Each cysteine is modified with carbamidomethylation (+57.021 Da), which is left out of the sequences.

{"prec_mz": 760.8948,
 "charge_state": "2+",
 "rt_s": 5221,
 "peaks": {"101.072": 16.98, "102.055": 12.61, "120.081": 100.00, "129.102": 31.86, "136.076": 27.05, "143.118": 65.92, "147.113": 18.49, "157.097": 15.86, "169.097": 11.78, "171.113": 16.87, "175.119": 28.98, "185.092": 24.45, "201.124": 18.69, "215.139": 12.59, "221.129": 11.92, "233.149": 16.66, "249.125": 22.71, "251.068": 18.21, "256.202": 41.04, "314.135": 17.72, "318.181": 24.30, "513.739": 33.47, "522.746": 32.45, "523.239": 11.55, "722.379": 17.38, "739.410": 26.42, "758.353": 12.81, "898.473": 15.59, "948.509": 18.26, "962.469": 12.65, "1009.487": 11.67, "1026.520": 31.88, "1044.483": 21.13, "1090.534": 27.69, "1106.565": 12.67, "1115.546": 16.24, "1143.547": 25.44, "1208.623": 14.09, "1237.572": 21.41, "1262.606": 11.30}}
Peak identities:
ion	m/z
y_1	175.119
y_11	1090.534
b_2	171.113
b_3	318.181
b_10	962.469
y_9-CH4SO	898.473
a_2	143.118
imm Q	101.072
imm E	102.055
imm F	120.081
Best match: IGFIGAGQM(+15.99)AEALAR
Certainty: fairly confident
Formula: C66H109N19O20S
Calculated mass: 1519.7817 Da
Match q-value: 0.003
Protein match: Pyrroline-5-carboxylate reductase (D9Q98_005978, A0A9D4Z1G0)
Location: 6-20
Neutral mass: 1519.775 Da
Order taken from the database: I1-G2, G5-A10, E11-A14

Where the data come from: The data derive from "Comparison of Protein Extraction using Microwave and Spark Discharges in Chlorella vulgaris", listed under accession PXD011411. Sample organism: Chlorella vulgaris. The sample: material: whole cells; treatment: spark discharge; extract: pellet; time: directly processed. Enzyme: trypsin. Setup: Q Exactive, HCD.